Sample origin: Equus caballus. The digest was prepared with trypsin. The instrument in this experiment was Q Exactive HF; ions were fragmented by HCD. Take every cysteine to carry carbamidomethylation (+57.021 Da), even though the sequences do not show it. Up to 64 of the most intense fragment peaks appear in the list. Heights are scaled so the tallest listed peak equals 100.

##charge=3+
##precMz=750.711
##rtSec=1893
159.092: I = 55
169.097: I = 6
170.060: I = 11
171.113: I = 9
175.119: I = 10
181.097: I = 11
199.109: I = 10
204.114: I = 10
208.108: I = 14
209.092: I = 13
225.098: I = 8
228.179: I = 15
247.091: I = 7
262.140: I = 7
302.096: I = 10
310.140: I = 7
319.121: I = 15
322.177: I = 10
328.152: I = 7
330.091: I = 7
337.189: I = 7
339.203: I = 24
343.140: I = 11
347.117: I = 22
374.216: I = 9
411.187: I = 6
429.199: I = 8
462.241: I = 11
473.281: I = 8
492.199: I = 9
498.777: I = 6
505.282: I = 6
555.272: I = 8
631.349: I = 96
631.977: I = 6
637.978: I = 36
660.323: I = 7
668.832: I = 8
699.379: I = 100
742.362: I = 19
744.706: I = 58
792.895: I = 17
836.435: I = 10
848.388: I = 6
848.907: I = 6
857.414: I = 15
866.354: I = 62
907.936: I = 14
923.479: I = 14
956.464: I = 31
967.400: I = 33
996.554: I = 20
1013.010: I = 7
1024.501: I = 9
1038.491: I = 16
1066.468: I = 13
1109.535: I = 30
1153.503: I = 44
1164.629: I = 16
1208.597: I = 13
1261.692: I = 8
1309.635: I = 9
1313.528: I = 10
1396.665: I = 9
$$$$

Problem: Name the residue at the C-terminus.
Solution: R, arginine.

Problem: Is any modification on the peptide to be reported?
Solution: The answer is no.

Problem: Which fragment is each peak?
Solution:
internal-VA 171.113
y1 175.119
internal-PT-H2O 181.097
internal-PT 199.109
b2-H2O 208.108
b2-NH3 209.092
internal-SH 225.098
internal-PTE-H2O 310.140
b3-NH3 322.177
internal-PTE 328.152
b3 339.203
y3 374.216
internal-PTET 429.199
y8++ 462.241
y4 473.281
y10++ 555.272
y17+++ 637.978
y12-NH3++ 660.323
y12++ 668.832
y6 699.379
y13++ 742.362
precursor-H2O+++ 744.706
y14++ 792.895
y7 836.435
y15-NH3++ 848.907
y15++ 857.414
y16++ 907.936
y8 923.479
y17++ 956.464
y18++ 1013.010
b9-H2O 1024.501
y9 1038.491
y10 1109.535
y11 1208.597
b12-H2O 1309.635
b13-H2O 1396.665

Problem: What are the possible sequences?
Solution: QPIPTETFQVADSHPEVAQR - very strong, 99%
Likely also present: WCSVTPNYDDDK, charge 2, m/z 750.31; its peaks: y2 262.140, b2 347.117, y7 866.354, y8 967.400, y9 1066.468, y10 1153.503, y11 1313.528